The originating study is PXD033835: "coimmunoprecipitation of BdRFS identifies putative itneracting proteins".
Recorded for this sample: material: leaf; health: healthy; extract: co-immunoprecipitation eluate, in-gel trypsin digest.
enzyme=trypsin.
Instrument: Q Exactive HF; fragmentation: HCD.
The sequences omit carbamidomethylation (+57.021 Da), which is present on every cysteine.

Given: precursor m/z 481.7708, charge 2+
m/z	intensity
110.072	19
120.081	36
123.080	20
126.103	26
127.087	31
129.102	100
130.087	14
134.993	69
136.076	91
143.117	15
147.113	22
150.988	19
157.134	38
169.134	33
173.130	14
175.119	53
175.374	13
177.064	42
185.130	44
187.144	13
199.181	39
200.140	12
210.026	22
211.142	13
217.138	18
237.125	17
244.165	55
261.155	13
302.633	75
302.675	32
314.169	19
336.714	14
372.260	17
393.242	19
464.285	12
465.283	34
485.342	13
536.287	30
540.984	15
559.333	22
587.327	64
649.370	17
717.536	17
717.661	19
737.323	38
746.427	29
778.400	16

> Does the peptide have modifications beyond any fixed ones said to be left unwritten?
No reportable modification.

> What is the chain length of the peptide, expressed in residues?
The peptide is 10 residues long.

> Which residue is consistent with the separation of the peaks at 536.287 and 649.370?
Spacing 113.083 -> leucine or isoleucine (L/I), residue mass 113.084.

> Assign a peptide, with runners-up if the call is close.
#1 IAELGFAGGK | near certain

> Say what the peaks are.
y1 at 147.113, y3 at 261.155, y6 at 536.287, y7 at 649.370, y8 at 778.400, b2 at 185.130, b3 at 314.169, y1-18 at 129.102, y1-17 at 130.087, a2 at 157.134, imm(F) at 120.081

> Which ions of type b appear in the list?
b2 and b3.

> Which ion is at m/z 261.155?
Ion y3 is the peak at m/z 261.155: the last 3 residues (GGK), charge 1+.

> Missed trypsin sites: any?
No missed cleavages.